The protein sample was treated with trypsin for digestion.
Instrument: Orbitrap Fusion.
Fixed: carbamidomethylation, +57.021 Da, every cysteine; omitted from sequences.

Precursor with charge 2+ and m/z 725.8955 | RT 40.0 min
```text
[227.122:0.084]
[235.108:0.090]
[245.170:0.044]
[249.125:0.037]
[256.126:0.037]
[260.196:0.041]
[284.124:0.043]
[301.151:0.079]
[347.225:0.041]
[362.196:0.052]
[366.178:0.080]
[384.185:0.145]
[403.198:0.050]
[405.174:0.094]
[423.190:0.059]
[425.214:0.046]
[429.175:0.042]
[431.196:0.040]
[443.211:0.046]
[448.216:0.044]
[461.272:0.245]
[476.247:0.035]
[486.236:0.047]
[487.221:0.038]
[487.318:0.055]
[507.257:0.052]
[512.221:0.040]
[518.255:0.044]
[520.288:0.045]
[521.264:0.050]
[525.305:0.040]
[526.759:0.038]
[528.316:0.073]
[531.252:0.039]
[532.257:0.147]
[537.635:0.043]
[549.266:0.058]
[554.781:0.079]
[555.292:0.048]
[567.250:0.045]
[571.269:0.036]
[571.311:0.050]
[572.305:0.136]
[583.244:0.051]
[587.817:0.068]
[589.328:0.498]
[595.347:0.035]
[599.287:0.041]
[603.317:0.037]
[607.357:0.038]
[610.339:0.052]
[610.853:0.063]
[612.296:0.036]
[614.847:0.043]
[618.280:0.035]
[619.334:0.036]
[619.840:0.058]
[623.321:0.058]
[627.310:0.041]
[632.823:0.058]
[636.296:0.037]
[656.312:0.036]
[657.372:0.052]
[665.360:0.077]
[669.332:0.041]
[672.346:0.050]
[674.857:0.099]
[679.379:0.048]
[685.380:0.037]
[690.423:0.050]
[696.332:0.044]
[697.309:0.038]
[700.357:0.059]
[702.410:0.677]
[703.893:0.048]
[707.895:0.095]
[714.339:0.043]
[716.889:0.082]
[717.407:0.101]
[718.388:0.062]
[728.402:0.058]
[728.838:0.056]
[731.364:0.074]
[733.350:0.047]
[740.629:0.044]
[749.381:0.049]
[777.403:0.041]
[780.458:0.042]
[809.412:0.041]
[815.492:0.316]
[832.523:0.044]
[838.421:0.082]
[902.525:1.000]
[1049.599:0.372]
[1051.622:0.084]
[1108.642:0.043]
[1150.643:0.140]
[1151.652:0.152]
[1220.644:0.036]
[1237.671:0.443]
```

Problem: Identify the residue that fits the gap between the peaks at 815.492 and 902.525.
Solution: The distance between the peaks is 87.033, which fits the residue mass of serine (S), 87.032.

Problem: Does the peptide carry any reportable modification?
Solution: None.

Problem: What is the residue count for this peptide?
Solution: Number of residues: 13.

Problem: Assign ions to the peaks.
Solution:
260.196	y(2) +LK
347.225	y(3) +S
461.272	y(4) +N
589.328	y(5) +Q
702.410	y(6) +L
815.492	y(7) +L
902.525	y(8) +S
1049.599	y(9) +F
525.305	y(9)++
549.266	b(5)
636.296	b(6) +S
749.381	b(7) +L
571.311	y(5)-H2O
572.305	y(5)-NH3
685.380	y(6)-NH3
384.185	b(4)-H2O
531.252	b(5)-H2O
618.280	b(6)-H2O
731.364	b(7)-H2O
716.889	parent-H2O++
235.108	SF internal

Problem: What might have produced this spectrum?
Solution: NISSFSLLQNSLK
Assignment confidence: very strong, 99%

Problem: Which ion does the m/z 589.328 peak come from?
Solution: Peak m/z 589.328 -> y(5): the last 5 residues (QNSLK), charge 1+.

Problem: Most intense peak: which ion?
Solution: The signal at m/z 902.525 corresponds to y(8), namely the last 8 residues (SLLQNSLK), charge 1+.